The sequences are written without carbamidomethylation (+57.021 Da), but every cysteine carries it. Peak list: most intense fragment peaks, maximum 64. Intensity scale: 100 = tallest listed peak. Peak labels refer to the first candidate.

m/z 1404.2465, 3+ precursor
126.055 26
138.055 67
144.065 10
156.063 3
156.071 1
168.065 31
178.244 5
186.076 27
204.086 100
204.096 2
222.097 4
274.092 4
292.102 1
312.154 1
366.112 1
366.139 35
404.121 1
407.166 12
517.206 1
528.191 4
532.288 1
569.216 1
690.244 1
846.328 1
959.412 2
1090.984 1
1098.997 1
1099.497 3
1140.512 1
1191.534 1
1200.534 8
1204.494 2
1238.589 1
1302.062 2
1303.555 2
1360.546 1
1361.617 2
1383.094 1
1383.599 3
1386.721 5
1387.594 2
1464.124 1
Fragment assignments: y(4) 532.29, y(10) 1238.59, b(3) +DQC 404.12, b(4) +I 517.21, b(7) +VDD 846.33, b(8) +I 959.41, oxonium HexNAc fragment 138.06, oxonium HexNAc fragment 144.07, oxonium HexNAc-2H2O 168.07, oxonium HexNAc-H2O 186.08, oxonium HexNAc 204.09, oxonium HexHexNAc 366.14, oxonium Hex2HexNAc 528.19, Y0^2 1099.00, Y1^2 1200.53, Y2^2 1302.06, Y3^2 1383.09, Y4^2 1464.12, Y0^2 M+1 1099.50, Y3^2 M+1 1383.60
Best match: DQCIVDDITYNVNDTFHK carrying about 2013 Da of N-glycan of unsettled composition, taking the precursor as the M+1 isotope peak
Assignment confidence: probable, 90%
Could also be: -
Neutral mass: 4209.718 Da

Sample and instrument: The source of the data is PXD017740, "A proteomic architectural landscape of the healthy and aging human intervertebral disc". The origin of the sample is Homo sapiens. Sample details: material: intervertebral disc; extract: 4M guanidine hydrochloride extract, tryptic peptides; fraction: high pH reversed-phase fraction 2. Peptides were generated by digestion with trypsin. Acquired on Orbitrap Fusion Lumos with HCD.